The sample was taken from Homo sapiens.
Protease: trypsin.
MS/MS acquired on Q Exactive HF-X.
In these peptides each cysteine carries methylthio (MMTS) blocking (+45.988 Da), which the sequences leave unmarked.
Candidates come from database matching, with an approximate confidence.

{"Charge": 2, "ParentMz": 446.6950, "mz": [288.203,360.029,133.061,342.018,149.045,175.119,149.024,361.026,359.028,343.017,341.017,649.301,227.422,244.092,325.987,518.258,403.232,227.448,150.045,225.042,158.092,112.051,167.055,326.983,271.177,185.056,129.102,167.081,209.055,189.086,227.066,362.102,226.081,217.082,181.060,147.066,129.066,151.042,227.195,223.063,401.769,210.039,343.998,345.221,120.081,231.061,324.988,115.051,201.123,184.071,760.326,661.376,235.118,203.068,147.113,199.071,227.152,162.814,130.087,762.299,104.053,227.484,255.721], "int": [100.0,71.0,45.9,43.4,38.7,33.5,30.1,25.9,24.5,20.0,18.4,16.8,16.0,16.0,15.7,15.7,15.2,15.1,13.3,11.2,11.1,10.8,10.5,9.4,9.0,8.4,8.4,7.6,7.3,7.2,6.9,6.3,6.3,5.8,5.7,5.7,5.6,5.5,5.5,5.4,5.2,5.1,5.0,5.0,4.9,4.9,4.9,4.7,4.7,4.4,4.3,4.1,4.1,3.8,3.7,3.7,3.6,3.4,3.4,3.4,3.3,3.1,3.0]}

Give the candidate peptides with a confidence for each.
DQMDDLR
Reliability: 0.95

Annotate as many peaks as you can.
288.203: y2, 175.119: y1, 649.301: y5, 244.092: b2, 518.258: y4, 403.232: y3, 158.092: y1-17, 271.177: y2-17, 227.066: b2-17, 362.102: int(MDD), 226.081: b2-18, 760.326: y6-17, 104.053: M immonium

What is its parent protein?
Ubiquitin-conjugating enzyme E2 T (UBE2T, Q9NPD8), residues 29 to 35.

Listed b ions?
b2.